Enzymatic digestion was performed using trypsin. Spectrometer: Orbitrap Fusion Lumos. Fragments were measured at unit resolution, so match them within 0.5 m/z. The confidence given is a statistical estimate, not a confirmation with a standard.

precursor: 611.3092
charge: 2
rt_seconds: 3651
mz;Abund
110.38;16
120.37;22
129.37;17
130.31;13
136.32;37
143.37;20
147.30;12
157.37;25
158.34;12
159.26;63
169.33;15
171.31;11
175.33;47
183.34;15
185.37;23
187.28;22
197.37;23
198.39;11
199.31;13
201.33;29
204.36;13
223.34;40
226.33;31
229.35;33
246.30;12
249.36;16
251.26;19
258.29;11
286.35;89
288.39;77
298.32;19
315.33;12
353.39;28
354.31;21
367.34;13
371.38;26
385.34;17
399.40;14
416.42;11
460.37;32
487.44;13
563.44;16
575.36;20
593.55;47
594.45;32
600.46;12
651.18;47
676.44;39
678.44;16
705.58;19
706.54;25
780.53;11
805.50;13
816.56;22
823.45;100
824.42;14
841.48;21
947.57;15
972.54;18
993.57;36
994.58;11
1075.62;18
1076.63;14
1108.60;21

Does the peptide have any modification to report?
None to report.

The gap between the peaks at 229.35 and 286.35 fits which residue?
Taking the difference yields 57.00, in agreement with glycine (G), residue mass 57.02.

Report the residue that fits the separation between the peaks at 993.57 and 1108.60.
Here the gap is 115.03, a match for aspartate (D) with its residue mass of 115.03.

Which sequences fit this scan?
IDGIFTDGDLR
Confidence in the match: 0.99

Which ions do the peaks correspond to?
- 120.37: imm(F)
- 175.33: y1+
- 201.33: a2+
- 229.35: b2+
- 258.29: a3+
- 286.35: b3+
- 288.39: y2+
- 371.38: a4+
- 385.34: y3-H2O+
- 399.40: b4+
- 460.37: y4+
- 575.36: y5+
- 676.44: y6+
- 805.50: y7-H2O+
- 823.45: y7+
- 824.42: y7+ iso1
- 993.57: y9+
- 994.58: y9+ iso1
- 1108.60: y10+

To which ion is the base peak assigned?
The annotation at m/z 823.45 is y7+, which stands for the last 7 residues (FTDGDLR), charge 1+.

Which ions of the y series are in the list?
y1, y2, y4, y5, y6, y7, y9 and y10.

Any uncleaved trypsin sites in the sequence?
It has none.